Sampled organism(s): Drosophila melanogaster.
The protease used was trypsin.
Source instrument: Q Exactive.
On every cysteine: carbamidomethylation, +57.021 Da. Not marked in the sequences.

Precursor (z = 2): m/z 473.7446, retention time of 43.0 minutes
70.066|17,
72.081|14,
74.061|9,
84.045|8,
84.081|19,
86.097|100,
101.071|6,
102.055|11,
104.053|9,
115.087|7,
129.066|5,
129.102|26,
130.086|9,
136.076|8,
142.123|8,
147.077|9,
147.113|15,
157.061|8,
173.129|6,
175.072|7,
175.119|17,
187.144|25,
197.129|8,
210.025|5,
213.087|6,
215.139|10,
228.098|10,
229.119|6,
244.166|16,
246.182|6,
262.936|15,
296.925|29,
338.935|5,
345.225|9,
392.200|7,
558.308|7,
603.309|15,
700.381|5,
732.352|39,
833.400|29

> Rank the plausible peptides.
LTEEEGLR (confidence 90%); ITEEDLAR (confidence 5%)
More than one sequence is compatible with the scan.

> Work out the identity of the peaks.
86.10: imm. L/I
732.35: y6
833.40: y7
187.14: a2
175.12: y1
603.31: y5
102.06: imm. E
215.14: b2
345.23: y3
74.06: imm. T
84.05: imm. E-H2O
197.13: b2-H2O

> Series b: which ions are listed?
b2.

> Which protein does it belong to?
Cuticular protein 49Ab (Cpr49Ab, A1Z8Y3), residues 194 to 201 (other genes whose proteins hold it: 1).

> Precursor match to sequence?
Expected m/z 473.7456; deviation -2.2 ppm.